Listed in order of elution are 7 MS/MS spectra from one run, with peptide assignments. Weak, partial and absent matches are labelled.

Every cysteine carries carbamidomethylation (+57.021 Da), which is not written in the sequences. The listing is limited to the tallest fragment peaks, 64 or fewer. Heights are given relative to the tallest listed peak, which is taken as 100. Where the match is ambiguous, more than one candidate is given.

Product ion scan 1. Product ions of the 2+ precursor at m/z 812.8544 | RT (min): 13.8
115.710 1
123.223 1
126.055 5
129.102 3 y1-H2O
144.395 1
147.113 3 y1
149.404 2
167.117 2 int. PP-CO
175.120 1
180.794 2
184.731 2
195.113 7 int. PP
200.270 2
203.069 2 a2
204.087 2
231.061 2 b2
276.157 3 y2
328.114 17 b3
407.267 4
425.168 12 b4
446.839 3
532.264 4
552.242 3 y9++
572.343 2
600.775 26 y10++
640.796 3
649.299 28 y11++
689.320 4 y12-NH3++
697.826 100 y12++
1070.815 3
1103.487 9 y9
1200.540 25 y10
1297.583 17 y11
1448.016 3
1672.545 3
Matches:
* DDPPPPEDDENKEK, probability 0.90
Explained intensity: 86%
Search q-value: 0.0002
Measured neutral mass: 1623.694 Da
Residues whose order the peaks leave open: P6-K12

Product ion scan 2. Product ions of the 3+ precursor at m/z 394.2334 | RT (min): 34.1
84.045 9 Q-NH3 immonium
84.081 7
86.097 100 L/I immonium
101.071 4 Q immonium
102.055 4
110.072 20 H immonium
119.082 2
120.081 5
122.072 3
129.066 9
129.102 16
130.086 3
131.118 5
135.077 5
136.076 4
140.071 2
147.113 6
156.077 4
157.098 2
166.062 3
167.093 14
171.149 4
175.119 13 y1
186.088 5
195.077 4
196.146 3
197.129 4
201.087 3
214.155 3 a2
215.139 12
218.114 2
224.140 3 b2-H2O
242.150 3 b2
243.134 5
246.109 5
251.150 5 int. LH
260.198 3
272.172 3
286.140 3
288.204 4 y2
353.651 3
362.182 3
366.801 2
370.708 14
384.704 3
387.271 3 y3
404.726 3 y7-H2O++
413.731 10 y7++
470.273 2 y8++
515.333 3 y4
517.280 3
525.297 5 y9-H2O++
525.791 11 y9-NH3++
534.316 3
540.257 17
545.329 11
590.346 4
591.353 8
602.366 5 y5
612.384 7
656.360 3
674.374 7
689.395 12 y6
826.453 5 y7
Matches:
* IQLHSSQVLR, probability 0.99
Explained intensity: 48%
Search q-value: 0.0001
Measured neutral mass: 1179.678 Da
Residues whose order the peaks leave open: I1-Q2

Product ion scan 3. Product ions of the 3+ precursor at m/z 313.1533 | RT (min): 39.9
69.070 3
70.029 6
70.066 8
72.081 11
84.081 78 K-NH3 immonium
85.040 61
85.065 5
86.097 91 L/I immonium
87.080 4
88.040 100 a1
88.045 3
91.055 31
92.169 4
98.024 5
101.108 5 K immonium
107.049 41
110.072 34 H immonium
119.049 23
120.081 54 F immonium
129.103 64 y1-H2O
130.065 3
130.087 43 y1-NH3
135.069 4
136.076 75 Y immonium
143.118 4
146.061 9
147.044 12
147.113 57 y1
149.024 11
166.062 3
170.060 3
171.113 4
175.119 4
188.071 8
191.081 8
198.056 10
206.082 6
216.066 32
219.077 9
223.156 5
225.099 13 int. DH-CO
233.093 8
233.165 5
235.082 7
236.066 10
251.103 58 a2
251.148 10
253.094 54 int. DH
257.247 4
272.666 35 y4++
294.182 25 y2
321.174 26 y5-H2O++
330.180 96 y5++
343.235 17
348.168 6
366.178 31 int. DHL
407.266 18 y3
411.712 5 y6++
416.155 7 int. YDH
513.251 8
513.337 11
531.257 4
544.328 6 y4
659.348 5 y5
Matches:
* DYDHLFK, probability 0.99
Explained intensity: 70%
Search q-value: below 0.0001
Measured neutral mass: 936.438 Da
Residues whose order the peaks leave open: none

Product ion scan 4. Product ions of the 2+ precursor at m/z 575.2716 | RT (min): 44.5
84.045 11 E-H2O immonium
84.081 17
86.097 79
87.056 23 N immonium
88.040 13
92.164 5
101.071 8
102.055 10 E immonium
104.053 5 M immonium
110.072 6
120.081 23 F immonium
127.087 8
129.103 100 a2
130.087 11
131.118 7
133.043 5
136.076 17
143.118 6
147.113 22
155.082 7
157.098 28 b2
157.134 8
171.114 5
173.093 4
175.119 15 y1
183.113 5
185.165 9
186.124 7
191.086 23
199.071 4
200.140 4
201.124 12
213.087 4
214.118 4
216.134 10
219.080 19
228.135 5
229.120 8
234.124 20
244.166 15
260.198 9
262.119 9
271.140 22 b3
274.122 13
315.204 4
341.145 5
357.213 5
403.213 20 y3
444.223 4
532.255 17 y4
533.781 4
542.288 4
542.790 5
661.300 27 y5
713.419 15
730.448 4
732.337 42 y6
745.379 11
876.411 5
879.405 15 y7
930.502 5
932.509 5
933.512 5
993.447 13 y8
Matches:
* GVNFAEEPMR, probability 0.99
Explained intensity: 43%
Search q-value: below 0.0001
Measured neutral mass: 1148.529 Da
Residues whose order the peaks leave open: G1-V2, P8-M9

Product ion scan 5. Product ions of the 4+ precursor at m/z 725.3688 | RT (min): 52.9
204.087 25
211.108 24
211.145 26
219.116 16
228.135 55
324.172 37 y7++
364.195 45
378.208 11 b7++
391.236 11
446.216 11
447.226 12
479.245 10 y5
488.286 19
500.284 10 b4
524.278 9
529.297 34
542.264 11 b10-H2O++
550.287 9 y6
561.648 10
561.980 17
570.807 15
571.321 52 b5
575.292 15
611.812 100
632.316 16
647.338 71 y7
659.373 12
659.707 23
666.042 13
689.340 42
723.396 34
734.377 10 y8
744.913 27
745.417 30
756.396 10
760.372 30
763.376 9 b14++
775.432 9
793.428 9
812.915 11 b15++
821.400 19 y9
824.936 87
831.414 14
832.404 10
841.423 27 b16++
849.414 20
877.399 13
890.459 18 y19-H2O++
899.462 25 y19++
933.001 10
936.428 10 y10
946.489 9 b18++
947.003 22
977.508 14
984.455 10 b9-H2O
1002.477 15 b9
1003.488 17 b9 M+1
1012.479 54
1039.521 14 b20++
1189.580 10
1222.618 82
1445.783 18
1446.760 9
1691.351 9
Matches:
* RLTEAPSCSVSISHVGPIADSSPAASSSK, probability 0.99
Explained intensity: 27%
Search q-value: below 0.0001
Measured neutral mass: 2897.446 Da
Residues whose order the peaks leave open: R1-E4, P6-S7, C8-S9, S11-H14, P17-I18, A25-K29
Likely co-fragmented peptide: VQPIYGGTNEIMK [z=2] - b2 at 228.135 | y3 at 391.236 | y8 at 849.414 | y9 at 1012.479 | y11 at 1222.618

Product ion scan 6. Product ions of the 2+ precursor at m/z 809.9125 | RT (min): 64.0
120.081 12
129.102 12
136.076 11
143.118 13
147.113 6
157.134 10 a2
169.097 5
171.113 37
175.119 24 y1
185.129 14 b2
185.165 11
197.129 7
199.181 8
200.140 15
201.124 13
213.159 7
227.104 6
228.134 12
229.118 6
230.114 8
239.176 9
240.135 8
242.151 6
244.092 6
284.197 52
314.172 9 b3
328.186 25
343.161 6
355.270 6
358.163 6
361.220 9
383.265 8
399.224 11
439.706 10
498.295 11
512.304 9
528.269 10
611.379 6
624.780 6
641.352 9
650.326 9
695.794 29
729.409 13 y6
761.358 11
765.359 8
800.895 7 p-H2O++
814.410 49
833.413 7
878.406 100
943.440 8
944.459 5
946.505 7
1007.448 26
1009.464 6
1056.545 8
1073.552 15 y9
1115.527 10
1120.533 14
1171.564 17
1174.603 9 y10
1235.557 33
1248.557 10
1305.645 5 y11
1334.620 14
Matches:
* ALEMTCAIQNQLAR, probability 0.90
Explained intensity: 12%
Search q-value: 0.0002
Measured neutral mass: 1617.810 Da
Residues whose order the peaks leave open: A1-L2, C6-I8, Q9-A13
Likely co-fragmented peptide: AVLVDLEPGTM(+15.99)DSVR [z=2] - b2 at 171.113 | b3 at 284.197 | y3 at 361.220 | b4 at 383.265 | b5 at 498.295 | b6 at 611.379 | y8 at 878.406 | y9 at 1007.448 | y10 at 1120.533 | y11 at 1235.557

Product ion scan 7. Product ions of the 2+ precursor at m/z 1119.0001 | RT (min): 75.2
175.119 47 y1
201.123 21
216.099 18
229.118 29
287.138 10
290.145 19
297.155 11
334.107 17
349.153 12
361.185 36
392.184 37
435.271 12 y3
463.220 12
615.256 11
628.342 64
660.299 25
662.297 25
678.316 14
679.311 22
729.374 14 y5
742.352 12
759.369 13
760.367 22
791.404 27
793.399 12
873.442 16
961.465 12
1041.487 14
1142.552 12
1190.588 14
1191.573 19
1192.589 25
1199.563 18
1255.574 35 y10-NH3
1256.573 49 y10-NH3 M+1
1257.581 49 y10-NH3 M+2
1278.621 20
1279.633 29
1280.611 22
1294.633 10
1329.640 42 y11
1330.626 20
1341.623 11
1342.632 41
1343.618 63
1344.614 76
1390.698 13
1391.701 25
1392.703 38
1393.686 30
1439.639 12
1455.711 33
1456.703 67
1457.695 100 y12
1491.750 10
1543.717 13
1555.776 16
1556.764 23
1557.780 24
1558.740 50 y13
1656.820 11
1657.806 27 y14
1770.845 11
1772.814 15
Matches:
* DMGEM(+15.99)VTQGQTDAQYMFLR, probability 0.60
* DM(+15.99)GEMVTQGQTDAQYMFLR, probability 0.30
Measured neutral mass: 2235.986 Da

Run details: This one is from Mus musculus. Whole mouse brain lysed in SDC, reduced/alkylated, trypsin digested, HLB-SPE cleanup; Easy-nLC 1000 with 7 cm C18-AQ column, 12 or 120 min gradients, Q Exactive positive mode, top-15 DDA HCD. Sample conditions: material: brain tryptic digest; dose: 100 ng peptide injected. Peptides were produced with trypsin as the protease. Spectra were acquired by HCD fragmentation; the instrument was Q Exactive.